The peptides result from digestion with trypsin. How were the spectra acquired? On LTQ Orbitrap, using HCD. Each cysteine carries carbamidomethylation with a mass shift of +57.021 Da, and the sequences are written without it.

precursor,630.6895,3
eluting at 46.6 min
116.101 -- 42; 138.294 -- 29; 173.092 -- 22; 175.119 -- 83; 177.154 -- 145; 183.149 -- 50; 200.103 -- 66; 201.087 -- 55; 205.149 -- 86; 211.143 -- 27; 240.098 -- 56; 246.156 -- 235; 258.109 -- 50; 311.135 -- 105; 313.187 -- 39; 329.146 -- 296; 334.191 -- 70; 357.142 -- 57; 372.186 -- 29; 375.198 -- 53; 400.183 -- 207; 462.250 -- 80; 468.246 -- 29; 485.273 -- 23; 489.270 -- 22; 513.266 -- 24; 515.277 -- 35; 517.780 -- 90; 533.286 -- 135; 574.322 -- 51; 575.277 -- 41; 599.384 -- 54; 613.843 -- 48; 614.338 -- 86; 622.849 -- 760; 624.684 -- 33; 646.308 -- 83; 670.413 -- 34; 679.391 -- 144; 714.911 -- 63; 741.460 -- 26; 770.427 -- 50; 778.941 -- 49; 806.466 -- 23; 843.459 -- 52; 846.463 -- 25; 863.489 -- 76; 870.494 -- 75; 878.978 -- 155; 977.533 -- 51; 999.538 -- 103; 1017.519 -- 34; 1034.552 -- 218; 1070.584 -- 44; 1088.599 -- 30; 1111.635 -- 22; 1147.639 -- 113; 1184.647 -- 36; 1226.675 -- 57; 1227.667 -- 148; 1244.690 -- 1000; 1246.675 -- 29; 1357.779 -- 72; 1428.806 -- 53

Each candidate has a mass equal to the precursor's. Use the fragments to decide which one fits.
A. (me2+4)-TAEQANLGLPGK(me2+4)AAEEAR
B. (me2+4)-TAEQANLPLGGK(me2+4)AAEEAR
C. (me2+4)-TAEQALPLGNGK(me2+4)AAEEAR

(me2+4)-TAEQALPLGNGK(me2+4)AAEEAR, candidate C. Per candidate, the matched b and y ions number 18 for A, 18 for B and 25 for C.

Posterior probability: 0.90
Annotation:
175.119 → y1 +R
246.156 → y2 +A
375.198 → y3 +E
575.277 → y5 +AE
806.466 → y7 +K(me2+4)A
863.489 → y8 +G
977.533 → y9 +N
489.270 → y9^2+
1034.552 → y10 +G
517.780 → y10^2+
1147.639 → y11 +L
574.322 → y11^2+
1244.690 → y12 +P
622.849 → y12^2+
1357.779 → y13 +L
679.391 → y13^2+
1428.806 → y14 +A
714.911 → y14^2+
778.941 → y15^2+ +Q
843.459 → y16^2+ +E
878.978 → y17^2+ +A
205.149 → b2 +(me2+4)-TA
334.191 → b3 +E
462.250 → b4 +Q
533.286 → b5 +A
846.463 → y8-NH3
1017.519 → y10-NH3
1226.675 → y12-H2O
1227.667 → y12-NH3
613.843 → y12-H2O^2+
614.338 → y12-NH3^2+
770.427 → y15-NH3^2+
515.277 → b5-H2O
177.154 → a2
624.684 → precursor-H2O^3+
173.092 → int(AE-CO)
183.149 → int(LP-CO)
200.103 → int(QA)
201.087 → int(AE)
211.143 → int(LP)
240.098 → int(EQ-H2O)
258.109 → int(EQ)
311.135 → int(AEQ-H2O)
313.187 → int(QAL)
329.146 → int(AEQ)
400.183 → int(AEQA)
599.384 → int(PLGNGK(me2+4))